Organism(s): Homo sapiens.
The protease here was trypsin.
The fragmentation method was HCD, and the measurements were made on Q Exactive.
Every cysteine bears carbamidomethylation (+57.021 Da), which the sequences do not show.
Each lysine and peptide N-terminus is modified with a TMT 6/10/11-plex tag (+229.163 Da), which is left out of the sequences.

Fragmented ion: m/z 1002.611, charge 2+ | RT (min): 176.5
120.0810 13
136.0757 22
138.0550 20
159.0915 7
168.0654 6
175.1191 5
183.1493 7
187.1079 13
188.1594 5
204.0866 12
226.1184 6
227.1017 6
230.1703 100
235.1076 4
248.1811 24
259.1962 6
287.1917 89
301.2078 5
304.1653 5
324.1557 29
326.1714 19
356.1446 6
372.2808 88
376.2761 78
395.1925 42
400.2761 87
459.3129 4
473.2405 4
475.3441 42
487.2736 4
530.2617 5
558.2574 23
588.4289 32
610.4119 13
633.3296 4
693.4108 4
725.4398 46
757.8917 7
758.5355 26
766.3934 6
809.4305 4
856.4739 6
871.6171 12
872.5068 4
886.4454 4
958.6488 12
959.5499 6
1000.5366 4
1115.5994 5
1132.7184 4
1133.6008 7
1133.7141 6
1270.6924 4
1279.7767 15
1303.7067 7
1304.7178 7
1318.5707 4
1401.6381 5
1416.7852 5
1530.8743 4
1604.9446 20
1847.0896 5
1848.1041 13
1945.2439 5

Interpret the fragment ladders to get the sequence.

Precursor m/z 1002.611, charge 2+, neutral mass 2003.207 Da.

Beginning at water plus a proton (19.018), read the y ions from the C-terminus:
y1 376.2761: +357.2583 = K(+229.16)
y2 475.3441: +99.0680 = V
y3 588.4289: +113.0848 = L/I
y5 758.5355: +170.1066 = possibly A + V, or G + L/I
y6 871.6171: +113.0816 = L/I
y7 958.6488: +87.0317 = S
y9 1132.7184: +174.0696 = a mass that would fit S + S
y10 1279.7767: +147.0583 = F
y? 1604.9446: +325.1679 = a gap, not read here
From the last y ion to the intact peptide (MH+): 399.27 = possibly A + V, or G + L/I, after taking off the terminal +229.16

Reading from the N-terminal end, the b series starts at a proton (1.007):
b1 287.1917: +286.1844 = G with the terminal +229.16
b2 400.2761: +113.0844 = L/I
b4 610.4119: +210.1358 = possibly L/I + P
b5 725.4398: +115.0279 = D
b6 872.5068: +147.0670 = F
b? 1133.6008: +261.0940 = possibly C(+57.02) + T, or F + N, or M(+15.99) + N
b? 1303.7067: +170.1059 = possibly A + V, or G + L/I
b? 1416.7852: +113.0785 = L/I
Beyond the last b ion, up to the whole peptide (MH+, less water): 569.42 = a gap, not read here

b 1303.7067 plus y 758.5355 differs from the neutral mass plus two protons by 57.02 = G

So far the sequence reads GL[gap 210.1358]DF[gap 174.0696]SLGLLVK, with masses in place of the unread parts. Leu and Ile weigh the same, so both are written L.

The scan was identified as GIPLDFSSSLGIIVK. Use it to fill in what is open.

Gap 210.1358 -> PL (210.137)
Gap 174.0696 -> SS (174.064)
Total: 2003.207 Da calculated, 2003.207 Da from the precursor.

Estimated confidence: very high, 99%
Fragment annotation:
376.28,y1
475.34,y2
588.43,y3
758.54,y5
871.62,y6
958.65,y7
1132.72,y9
1279.78,y10
1604.94,y13
287.19,b1
400.28,b2
610.41,b4
725.44,b5
872.51,b6
1133.60,b9
1303.71,b11
1416.79,b12
1115.60,b9-18
259.20,a1
372.28,a2
235.11,int(FS)
326.17,int(PLD)
473.24,int(PLDF)
120.08,imm. F
230.17,cleaved tag
1304.72,b11 isotope